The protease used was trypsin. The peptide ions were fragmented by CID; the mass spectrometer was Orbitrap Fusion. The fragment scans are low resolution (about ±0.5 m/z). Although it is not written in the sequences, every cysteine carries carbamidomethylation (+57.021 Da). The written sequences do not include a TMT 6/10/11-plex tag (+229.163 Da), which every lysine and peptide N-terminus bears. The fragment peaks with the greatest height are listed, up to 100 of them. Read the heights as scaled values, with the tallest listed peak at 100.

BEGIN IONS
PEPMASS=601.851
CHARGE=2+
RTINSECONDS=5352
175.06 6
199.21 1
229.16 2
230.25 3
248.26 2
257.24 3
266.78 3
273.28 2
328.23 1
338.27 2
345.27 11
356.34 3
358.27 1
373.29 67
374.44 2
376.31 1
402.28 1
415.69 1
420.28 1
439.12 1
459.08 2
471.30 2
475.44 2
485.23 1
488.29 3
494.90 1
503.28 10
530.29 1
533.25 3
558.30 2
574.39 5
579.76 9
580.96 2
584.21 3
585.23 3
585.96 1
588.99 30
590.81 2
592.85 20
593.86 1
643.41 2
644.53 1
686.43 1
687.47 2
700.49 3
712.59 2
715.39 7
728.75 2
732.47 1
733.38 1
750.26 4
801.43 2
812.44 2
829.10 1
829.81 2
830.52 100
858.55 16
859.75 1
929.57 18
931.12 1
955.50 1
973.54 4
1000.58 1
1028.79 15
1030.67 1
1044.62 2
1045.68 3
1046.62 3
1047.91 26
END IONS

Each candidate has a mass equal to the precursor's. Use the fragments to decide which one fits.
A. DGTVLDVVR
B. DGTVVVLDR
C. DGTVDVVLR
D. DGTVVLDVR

Result: A, DGTVLDVVR.

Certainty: secure, 99%
Identified fragments:
175.06 → y1
257.24 → y2-NH3
345.27 → b1
356.34 → y3-NH3
373.29 → y3
374.44 → y3 iso1
488.29 → y4
503.28 → b3
574.39 → a4
592.85 → precursor-H2O^2
700.49 → y6
715.39 → b5
812.44 → b6-H2O
830.52 → b6
858.55 → y8
929.57 → b7
1028.79 → b8